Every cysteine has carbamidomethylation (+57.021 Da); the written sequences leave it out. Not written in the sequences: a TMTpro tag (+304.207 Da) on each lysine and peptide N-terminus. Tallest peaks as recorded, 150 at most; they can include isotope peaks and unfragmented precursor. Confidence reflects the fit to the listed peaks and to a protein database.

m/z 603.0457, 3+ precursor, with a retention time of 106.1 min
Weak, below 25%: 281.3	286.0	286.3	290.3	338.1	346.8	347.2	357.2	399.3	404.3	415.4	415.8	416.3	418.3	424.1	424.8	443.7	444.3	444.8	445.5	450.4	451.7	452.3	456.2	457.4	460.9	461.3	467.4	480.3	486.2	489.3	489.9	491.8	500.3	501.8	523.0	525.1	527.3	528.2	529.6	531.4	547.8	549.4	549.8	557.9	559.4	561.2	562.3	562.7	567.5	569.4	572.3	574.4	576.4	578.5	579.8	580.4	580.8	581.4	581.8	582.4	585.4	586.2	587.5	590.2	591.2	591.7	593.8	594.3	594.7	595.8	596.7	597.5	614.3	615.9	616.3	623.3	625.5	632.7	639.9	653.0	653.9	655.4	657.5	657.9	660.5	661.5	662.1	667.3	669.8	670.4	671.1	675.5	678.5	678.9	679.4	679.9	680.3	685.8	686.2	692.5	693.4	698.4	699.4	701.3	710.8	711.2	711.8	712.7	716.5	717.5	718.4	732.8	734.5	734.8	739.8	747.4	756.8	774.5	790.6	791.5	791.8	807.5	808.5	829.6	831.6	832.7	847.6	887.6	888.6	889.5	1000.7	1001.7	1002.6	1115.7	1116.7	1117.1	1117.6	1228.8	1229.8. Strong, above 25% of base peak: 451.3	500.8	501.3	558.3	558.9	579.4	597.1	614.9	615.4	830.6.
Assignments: 418.3 (b1), 444.3 (b6²⁺), 451.3 (y1), 500.8 (b7²⁺), 531.4 (b2), 549.4 (b8-H2O²⁺), 558.3 (b8²⁺), 574.4 (y8²⁺), 579.4 (y2), 597.1 (p-H2O³⁺), 614.9 (b9²⁺), 660.5 (b3), 661.5 (b3 iso1), 678.9 (b10²⁺), 692.5 (y3), 693.4 (y3 iso1), 717.5 (b4), 807.5 (y4), 808.5 (y4 iso1), 830.6 (b5), 831.6 (b5 iso1), 887.6 (b6), 888.6 (b6 iso1), 1000.7 (b7), 1001.7 (b7 iso1), 1115.7 (b8), 1116.7 (b8 iso1), 1228.8 (b9), 1229.8 (b9 iso1)
Candidate sequences:
1. ILEGLGLDLQK (99%)
Chemical formula: C70[13C]14H145N15[15N]4O23 | Theoretical neutral mass: 1806.1112 Da | Error: +2.3 ppm | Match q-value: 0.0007 | Measured neutral mass: 1806.115 Da | Residues the ladder does not order: none

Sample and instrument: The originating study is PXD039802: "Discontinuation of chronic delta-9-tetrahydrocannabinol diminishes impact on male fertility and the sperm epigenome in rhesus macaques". This one is from Macaca mulatta. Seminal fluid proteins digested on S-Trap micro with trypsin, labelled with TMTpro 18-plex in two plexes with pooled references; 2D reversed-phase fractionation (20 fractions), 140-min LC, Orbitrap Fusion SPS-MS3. Sample conditions: run type: fraction series; material: seminal fluid; mixed conditions: pre-THC, moderate THC, heavy THC and post-discontinuation samples plus pooled reference. Proteins were proteolysed with trypsin. Mass spectrometer: Orbitrap Fusion. Low-resolution MS/MS; allow 0.5 m/z on fragment masses.